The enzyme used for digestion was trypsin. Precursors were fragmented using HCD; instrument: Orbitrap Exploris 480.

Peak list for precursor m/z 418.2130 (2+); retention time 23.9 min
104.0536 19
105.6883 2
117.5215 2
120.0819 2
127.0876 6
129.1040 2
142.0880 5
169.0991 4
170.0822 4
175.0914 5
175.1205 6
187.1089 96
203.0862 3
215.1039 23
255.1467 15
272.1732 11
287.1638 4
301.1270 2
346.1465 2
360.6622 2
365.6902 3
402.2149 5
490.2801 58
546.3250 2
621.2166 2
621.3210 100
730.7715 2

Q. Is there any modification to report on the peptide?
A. No reportable modification.

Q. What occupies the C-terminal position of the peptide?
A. Arginine, i.e. R.

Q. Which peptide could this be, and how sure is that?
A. DVMAFPR [95%]

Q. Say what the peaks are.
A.
- M immonium, 104.05
- F immonium, 120.08
- MA-CO internal, 175.09
- y1, 175.12
- a2, 187.11
- MA internal, 203.09
- b2, 215.10
- y2-NH3, 255.15
- y2, 272.17
- b3, 346.15
- y3-NH3, 402.21
- y4, 490.28
- y5, 621.32

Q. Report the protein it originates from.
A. Asparagine--tRNA ligase (asnS, A0A4P6HN73, Solidesulfovibrio carbinolicus), residues 449 to 455.

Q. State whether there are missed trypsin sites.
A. The peptide contains none.